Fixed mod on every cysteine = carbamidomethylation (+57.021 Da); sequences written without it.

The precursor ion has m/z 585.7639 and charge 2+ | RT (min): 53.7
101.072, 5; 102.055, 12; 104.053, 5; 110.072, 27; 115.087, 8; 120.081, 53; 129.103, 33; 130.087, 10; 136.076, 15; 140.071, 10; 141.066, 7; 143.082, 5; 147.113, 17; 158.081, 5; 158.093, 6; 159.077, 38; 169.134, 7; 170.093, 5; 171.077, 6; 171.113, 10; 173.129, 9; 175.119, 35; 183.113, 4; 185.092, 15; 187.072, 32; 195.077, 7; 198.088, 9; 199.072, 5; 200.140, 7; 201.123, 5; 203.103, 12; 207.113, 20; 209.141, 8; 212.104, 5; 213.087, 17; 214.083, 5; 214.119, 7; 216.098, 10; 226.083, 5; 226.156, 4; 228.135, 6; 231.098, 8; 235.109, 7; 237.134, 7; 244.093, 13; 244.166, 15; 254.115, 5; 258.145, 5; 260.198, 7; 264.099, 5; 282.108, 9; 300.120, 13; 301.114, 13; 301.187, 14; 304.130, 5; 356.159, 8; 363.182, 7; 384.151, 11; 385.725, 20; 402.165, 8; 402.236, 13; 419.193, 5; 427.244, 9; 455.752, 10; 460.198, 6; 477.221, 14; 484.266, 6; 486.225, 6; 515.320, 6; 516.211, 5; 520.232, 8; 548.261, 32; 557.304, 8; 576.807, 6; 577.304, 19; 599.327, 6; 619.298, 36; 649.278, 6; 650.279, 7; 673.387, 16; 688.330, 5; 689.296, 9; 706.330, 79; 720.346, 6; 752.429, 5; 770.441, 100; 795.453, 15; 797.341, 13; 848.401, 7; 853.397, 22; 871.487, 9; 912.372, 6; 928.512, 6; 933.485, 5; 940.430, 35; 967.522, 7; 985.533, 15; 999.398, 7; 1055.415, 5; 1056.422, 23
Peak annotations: 175.119 (y1 +R) | 363.182 (y3 +GM) | 477.221 (y4 +N) | 548.261 (y5 +A) | 619.298 (y6 +A) | 706.330 (y7 +S) | 853.397 (y8 +F) | 940.430 (y9 +S) | 231.098 (b2 +ET) | 158.093 (y1-NH3) | 460.198 (y4-NH3) | 213.087 (b2-H2O) | 300.120 (b3-H2O) | 102.055 (a1) | 203.103 (a2) | 104.053 (imm M) | 120.081 (imm F)
Candidates, best first:
1) ETSFSAANGMR, near certain
Mods: none
Monoisotopic mass: 1169.5135 Da
Explained intensity: 30%
Cleavages seen: 8 of 10
Protein: Uncharacterized protein (DPMN_176532, A0A9D4E9N2)
Residues: 391-401
Residues the ladder does not order: E1-T2, G9-M10

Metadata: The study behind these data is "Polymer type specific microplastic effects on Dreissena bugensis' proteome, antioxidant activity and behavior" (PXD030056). Organism of origin: Dreissena rostriformis bugensis. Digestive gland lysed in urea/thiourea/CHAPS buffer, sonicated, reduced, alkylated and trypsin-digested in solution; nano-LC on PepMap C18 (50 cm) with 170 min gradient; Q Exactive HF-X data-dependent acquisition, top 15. Conditions of this sample: material: digestive gland. Digestion enzyme: trypsin. Spectra were acquired on Q Exactive HF-X.